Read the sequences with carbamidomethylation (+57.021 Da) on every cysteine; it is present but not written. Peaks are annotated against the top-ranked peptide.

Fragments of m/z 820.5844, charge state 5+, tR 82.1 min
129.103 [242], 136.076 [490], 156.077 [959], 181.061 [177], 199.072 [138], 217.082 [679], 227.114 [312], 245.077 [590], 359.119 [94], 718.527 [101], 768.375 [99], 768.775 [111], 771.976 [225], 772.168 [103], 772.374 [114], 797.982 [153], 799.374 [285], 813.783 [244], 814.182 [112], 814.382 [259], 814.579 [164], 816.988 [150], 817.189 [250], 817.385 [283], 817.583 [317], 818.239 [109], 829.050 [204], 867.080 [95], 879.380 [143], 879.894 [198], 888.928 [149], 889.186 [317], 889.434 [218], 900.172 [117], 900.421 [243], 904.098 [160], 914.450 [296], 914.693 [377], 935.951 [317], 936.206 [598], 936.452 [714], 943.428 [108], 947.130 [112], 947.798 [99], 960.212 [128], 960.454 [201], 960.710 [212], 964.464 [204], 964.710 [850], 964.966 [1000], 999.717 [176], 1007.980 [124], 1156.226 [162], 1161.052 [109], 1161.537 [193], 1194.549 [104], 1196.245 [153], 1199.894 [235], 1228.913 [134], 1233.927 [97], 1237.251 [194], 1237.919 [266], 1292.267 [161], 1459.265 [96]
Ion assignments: 156.08: y1 | 217.08: a2 | 245.08: b2 | 136.08: immonium Y | 817.58: prec-H2O 5+ 3rd isotope | 227.11: y2 | 799.37: y13 2+ | 817.39: prec-H2O 5+ 2nd isotope | 817.19: prec-H2O 5+ isotope | 1237.25: b30 3+ | 904.10: y21 3+ | 816.99: prec-H2O 5+ | 879.38: y14 2+ | 943.43: y15 2+ | 867.08: b21 3+ | 359.12: b3
Putative peptide: DENSTSENREVKILYFCKKCPSRFFDESELYAH
Conf.: 90%
Modifications: only the fixed ones
Chemical formula: C179H268N48O59S2
Theoretical neutral mass: 4097.8888 Da
Precursor error: -0.8 ppm
Intensity explained: 32%
Backbone bonds with an ion: 10 of 32
From protein: Zinc finger protein 91-like isoform X1 (LOC113500940, A0A7E5WAF0)
Position in protein: 1165-1197
Taxon: Trichoplusia ni
Measured neutral mass: 4097.886 Da

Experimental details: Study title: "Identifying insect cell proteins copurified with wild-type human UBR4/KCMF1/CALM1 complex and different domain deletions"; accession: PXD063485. The sample originates from Trichoplusia ni. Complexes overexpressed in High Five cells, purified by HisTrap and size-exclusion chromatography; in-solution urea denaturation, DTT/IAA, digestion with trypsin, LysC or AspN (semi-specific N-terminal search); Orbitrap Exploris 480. The sample: strain: High Five cells; material: purified recombinant human UBR4/KCMF1/CALM1 complex with copurified insect proteins; extract: HisTrap affinity and size-exclusion purification. Peptides were produced with Asp-N as the protease. Fragmentation by HCD; spectra measured on Orbitrap Exploris 480.